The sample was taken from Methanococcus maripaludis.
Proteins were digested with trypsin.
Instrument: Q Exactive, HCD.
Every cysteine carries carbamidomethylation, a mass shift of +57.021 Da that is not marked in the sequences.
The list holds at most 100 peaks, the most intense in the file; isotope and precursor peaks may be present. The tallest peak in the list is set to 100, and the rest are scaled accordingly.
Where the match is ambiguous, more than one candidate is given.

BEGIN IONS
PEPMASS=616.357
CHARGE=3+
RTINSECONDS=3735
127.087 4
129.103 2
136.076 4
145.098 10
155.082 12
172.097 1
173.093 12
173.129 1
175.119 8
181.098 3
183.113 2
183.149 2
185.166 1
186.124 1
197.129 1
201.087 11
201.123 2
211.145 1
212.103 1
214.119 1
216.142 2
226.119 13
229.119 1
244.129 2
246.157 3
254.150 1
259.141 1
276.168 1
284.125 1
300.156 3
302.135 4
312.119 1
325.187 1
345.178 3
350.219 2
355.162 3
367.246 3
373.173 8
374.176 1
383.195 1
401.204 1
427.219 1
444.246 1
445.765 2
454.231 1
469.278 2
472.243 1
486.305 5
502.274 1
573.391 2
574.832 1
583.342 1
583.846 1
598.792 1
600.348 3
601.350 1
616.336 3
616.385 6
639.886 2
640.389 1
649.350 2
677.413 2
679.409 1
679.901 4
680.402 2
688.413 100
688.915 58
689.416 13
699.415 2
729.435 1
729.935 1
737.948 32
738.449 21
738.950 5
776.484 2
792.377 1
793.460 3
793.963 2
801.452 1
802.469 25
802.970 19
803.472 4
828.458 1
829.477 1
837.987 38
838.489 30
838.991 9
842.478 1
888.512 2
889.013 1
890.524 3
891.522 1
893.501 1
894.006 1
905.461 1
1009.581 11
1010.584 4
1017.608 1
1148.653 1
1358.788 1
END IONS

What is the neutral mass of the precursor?
From (m/z − 1.00728) × 3 we get 1846.049 Da.

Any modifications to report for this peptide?
None to report.

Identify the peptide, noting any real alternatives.
ATAEVPLRPNVVNPITR 99%

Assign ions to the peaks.
y12++ (688.413), y12++ isotope (688.915), y15++ (837.987), y13++ (737.948), y15++ isotope (838.489), y14++ (802.469), y13++ isotope (738.449), y14++ isotope (802.970), b3-H2O (226.119), y12++ 2nd isotope (689.416), b2 (173.093), b2-H2O (155.082), internal AE (201.087), y9 (1009.581), a2 (145.098), y15++ 2nd isotope (838.991), b4 (373.173), y1 (175.119), y13++ 2nd isotope (738.950), y4 (486.305), internal TAE (302.135), y12-NH3++ (679.901), y9 isotope (1010.584), y14++ 2nd isotope (803.472), y5 (600.348), y14-H2O++ (793.460), internal AEV (300.156), a4 (345.178), b4-H2O (355.162), internal PLR (367.246), y16++ (888.512), y12-NH3++ isotope (680.402), y14-H2O++ isotope (793.963), internal PL-CO (183.149), internal EV-CO (201.123), b3 (244.129), y11++ (639.886), internal PLRPNV (677.413), y6 (699.415), y4-NH3 (469.278), b5-H2O (454.231), y2-NH3 (259.141), y10++ (583.342), y16++ isotope (889.013), internal NPI (325.187), b16-NH3++ (828.458), internal PL (211.145), b4 isotope (374.176), a5 (444.246), internal TAEV (401.204), internal TAE-H2O (284.125), y15-NH3++ (829.477), internal EV (229.119), b11++ (574.832), y5 isotope (601.350), internal VP (197.129), y13-NH3++ (729.435), y3-H2O++ (186.124), y11++ isotope (640.389), internal PN (212.103), y13-NH3++ isotope (729.935), y2 (276.168), y12-H2O++ (679.409), b11 (1148.653), internal NV (214.119), y10++ isotope (583.846), y12-NH3 (1358.788), b5 (472.243)

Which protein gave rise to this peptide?
Fumarate hydratase subunit alpha (HNP85_001565, A0A8T4H351), residues 95 to 111; the same sequence is also encoded elsewhere (other genes: 12).

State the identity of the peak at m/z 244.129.
m/z 244.129 is due to b3, that is, the first 3 residues (ATA), charge 1+.